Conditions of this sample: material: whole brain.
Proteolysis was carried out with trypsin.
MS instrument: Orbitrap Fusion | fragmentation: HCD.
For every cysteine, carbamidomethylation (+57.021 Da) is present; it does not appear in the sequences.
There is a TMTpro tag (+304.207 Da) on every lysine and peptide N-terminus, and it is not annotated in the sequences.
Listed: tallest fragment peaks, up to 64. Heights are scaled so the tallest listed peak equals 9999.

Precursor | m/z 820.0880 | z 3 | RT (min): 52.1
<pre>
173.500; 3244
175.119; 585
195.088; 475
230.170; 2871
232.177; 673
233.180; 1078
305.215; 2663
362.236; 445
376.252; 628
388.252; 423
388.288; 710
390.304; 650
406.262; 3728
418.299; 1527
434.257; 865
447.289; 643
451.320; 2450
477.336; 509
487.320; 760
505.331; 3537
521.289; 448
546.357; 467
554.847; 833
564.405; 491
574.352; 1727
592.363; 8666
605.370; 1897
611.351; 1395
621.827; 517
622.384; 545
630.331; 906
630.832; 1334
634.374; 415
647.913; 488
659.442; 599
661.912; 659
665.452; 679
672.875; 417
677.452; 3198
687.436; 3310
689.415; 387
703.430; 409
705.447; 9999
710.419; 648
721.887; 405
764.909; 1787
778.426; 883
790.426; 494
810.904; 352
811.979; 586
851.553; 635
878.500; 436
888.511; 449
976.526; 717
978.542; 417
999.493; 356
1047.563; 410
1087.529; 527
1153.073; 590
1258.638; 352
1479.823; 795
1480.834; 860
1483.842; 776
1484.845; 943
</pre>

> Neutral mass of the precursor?
That works out to 2457.242 Da: (m/z − 1.00728) × 3.

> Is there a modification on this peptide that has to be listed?
None to report.

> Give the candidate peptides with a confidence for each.
ESLSGVTSHGLSCEVCK (very high)

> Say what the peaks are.
305.215 -> intact tag; 406.262 -> a1; 434.257 -> b1; 451.320 -> y1; 521.289 -> b2; 611.351 -> y2; 630.331 -> b10 2+; 630.832 -> b10 2+ 13C; 634.374 -> b3; 710.419 -> y3; 778.426 -> b5; 978.542 -> b7; 999.493 -> y5; 1047.563 -> b8-H2O

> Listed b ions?
b1, b2, b3, b5, b7 and b10.

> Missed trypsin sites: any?
Count: 0.

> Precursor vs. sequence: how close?
Since the calculated m/z is 820.0902, the error works out to -2.7 ppm.